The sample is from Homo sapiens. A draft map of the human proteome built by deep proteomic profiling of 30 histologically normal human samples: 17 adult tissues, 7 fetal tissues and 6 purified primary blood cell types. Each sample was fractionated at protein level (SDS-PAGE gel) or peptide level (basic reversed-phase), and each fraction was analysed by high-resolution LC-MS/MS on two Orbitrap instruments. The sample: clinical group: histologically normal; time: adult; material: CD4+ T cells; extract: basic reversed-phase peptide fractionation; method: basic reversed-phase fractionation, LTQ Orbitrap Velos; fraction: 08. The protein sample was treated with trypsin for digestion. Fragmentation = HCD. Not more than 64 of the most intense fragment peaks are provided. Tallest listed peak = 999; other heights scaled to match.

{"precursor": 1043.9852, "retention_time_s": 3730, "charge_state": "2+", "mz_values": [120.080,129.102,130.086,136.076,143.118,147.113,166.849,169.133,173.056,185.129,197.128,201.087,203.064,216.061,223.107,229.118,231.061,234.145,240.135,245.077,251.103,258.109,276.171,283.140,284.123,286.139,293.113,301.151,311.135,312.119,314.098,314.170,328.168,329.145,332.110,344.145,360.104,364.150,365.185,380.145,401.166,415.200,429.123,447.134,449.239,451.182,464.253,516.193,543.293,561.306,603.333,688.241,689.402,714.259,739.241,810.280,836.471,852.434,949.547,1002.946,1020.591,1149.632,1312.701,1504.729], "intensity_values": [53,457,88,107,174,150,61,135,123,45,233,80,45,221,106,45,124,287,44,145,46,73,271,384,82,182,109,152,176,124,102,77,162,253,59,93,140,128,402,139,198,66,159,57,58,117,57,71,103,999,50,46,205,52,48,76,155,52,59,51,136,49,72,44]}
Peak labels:
y1 +K	147.113
y2 +S	234.145
y3 +M	365.185
y4 +V	464.253
y5 +P	561.306
y6 +K	689.402
y7 +F	836.471
y8 +I	949.547
y9 +A	1020.591
y10 +E	1149.632
y11 +Y	1312.701
b2 +(carb)-DG	216.061
b3 +I	329.145
b6 +DDE	688.241
y1-H2O	129.102
y1-NH3	130.086
y5-H2O	543.293
b3-H2O	311.135
a3	301.151
internal-PV-CO	169.133
internal-AI	185.129
internal-PV	197.128
internal-EA	201.087
internal-DD-CO	203.064
internal-SY-CO	223.107
internal-ID	229.118
internal-DD	231.061
internal-DE	245.077
internal-SY	251.103
internal-FK	276.171
internal-GID	286.139
internal-YE	293.113
internal-DES-H2O	314.098
internal-EAI	314.170
internal-PVM	328.168
internal-DES	332.110
internal-IDD	344.145
internal-DDE	360.104
internal-YEA	364.150
internal-ESY	380.145
internal-GIDD	401.166
internal-PVMS	415.200
internal-DDES	447.134
internal-SYEA	451.182
imm F	120.080
imm Y	136.076
Proposed peptides:
- (carb)-DGIDDESYEAIFKPVMSK	99%
Modifications: carbamylation on the N-terminus | Elemental formula: C91H139N21O33S | Theoretical neutral mass: 2085.9565 Da | Bond coverage: 14 of 17 | Source protein: Histone deacetylase 1 (HDAC1, Q13547) | Residues: 230-247 | Organism: Homo sapiens | Order taken from the database: D1-G2, D4-E6